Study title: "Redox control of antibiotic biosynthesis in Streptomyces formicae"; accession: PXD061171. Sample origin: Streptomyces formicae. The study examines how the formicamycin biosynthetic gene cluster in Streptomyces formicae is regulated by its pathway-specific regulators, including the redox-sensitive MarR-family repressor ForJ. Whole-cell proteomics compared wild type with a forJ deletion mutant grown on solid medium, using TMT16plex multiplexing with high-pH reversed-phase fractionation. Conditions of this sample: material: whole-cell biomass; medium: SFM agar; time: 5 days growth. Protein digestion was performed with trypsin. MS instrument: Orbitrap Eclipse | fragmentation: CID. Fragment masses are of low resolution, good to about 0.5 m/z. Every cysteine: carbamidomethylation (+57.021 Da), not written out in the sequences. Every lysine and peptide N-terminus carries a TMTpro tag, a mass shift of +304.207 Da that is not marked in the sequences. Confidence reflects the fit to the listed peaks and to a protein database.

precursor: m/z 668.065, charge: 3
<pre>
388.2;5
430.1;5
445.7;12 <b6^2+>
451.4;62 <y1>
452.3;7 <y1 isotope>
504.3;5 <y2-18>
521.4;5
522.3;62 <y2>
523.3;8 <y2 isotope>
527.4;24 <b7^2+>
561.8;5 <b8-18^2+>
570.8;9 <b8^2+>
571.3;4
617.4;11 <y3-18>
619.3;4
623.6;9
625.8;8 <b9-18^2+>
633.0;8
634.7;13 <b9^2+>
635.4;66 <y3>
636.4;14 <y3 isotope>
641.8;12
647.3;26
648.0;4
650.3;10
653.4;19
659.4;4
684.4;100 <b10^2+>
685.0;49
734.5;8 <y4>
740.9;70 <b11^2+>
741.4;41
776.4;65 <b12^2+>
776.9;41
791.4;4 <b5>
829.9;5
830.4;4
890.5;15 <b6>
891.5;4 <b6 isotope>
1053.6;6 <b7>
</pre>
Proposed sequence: VTTGQVYSQVIAK (almost certain, 99%)
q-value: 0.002 | Source protein: CTP synthase (pyrG, A0A291Q5H8) | Position in protein: 101-113 | Organism: Streptomyces formicae | Measured neutral mass: 2001.173 Da | Termini: one end was not made by the enzyme | Residues whose order the peaks leave open: V1-Q5